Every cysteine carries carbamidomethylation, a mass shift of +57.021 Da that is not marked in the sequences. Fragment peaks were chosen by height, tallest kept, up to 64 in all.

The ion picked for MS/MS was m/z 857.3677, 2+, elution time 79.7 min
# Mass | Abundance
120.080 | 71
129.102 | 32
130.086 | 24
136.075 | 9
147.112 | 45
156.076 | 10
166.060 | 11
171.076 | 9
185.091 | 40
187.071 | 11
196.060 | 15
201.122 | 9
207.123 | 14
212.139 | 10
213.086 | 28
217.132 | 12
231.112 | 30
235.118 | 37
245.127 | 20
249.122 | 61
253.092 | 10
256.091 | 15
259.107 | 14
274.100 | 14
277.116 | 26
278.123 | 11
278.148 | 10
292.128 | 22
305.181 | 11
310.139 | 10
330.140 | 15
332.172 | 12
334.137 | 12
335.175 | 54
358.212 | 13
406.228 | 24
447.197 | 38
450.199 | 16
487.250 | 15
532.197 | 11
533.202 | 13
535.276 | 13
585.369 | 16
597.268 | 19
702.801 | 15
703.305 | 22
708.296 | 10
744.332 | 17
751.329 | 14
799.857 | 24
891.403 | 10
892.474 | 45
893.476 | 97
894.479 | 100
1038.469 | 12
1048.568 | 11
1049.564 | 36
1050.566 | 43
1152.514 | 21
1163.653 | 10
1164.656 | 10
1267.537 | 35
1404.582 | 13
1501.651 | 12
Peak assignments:
120.08,Imm-F
335.18,y3
147.11,y1
185.09,a2
447.20,b4
1267.54,y10
129.10,y1-H2O
213.09,b2
799.86,y13++
130.09,y1-NH3
703.31,y11++ 13C
292.13,b3-H2O
1152.51,y9
597.27,y5
744.33,y6
450.20,y4
702.80,y11++
751.33,y12++
1038.47,y8
1501.65,y12
332.17,internal PPH
310.14,b3
891.40,y7
What it could be:
1) DPPHN(deam)NFFFFDGMK | very likely, 95%
2) DPPHNN(deam)FFFFDGMK | long shot, 5%
Localization is not certain.
Elemental formula: C81H104N18O22S
Mass error: -4.9 ppm
Intensity explained: 40%
Cleavages seen: 12 of 13
Protein match: SUMO-activating enzyme subunit 1 (Sae1, Q9R1T2)
Location: 326-339
Observed mass: 1712.721 Da
Order not fixed by the main ion series: G12-M13

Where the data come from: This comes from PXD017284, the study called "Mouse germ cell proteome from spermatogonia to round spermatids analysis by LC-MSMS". The sample was obtained from Mus musculus. Sample details: material: male germ cells; fraction: fraction 2. Digestion: trypsin. Note that the data were acquired on Q Exactive HF with HCD fragmentation.